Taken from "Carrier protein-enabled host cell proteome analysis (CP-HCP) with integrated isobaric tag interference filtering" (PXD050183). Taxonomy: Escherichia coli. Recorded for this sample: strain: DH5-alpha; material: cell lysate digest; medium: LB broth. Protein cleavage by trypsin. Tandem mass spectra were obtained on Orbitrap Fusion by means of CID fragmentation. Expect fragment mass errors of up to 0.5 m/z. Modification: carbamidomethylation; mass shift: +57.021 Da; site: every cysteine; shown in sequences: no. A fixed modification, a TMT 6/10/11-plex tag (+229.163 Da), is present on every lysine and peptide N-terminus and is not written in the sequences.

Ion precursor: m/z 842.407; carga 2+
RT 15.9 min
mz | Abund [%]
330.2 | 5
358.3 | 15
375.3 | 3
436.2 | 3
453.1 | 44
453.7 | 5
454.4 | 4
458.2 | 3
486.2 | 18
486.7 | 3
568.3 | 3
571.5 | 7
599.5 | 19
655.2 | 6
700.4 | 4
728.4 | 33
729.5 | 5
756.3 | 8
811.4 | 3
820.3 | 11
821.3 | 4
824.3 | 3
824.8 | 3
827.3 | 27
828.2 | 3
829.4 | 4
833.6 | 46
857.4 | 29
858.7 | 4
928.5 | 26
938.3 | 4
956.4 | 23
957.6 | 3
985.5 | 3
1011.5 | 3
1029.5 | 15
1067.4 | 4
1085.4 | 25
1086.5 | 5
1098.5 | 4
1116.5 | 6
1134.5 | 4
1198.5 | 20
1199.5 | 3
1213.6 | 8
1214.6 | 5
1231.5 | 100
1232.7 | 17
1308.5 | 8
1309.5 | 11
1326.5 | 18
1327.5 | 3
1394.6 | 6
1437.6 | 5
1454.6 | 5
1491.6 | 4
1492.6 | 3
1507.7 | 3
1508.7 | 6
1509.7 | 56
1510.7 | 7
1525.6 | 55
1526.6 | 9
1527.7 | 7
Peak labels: y3 +YDR = 453.1; y4 +D = 568.3; y5 +S = 655.2; y6 +T = 756.3; y7 +A = 827.3; y8 +E = 956.4; y9 +E = 1085.4; y10 +I = 1198.5; y11 +Q = 1326.5; b1 +Q = 358.3; b2 +Q = 486.2; b3 +I = 599.5; b4 +E = 728.4; b5 +E = 857.4; b6 +A = 928.5; b7 +T = 1029.5; b8 +S = 1116.5; b9 +D = 1231.5; b10 +Y = 1394.6; b11 +D = 1509.7; y3-17 = 436.2; y8-18 = 938.3; y9-18 = 1067.4; y11-18 = 1308.5; y11-17 = 1309.5; b7-18 = 1011.5; b8-18 = 1098.5; b9-18 = 1213.6; b11-18 = 1491.6; a1 = 330.2; a2 = 458.2; a3 = 571.5; a4 = 700.4; a5 = 829.4; precursor-18^2 = 833.6; b4+i = 729.5; y7+i = 828.2; y9+i = 1086.5; y10+i = 1199.5; b9+i = 1232.7; y11+i = 1327.5; b11+i = 1510.7
Hits: {"QQIEEATSDYDR": "99%"}
Elemental formula: C67[13C]4H111N18[15N]O28
Calculated monoisotopic mass: 1682.7950 Da
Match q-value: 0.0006
Measured neutral mass: 1682.799 Da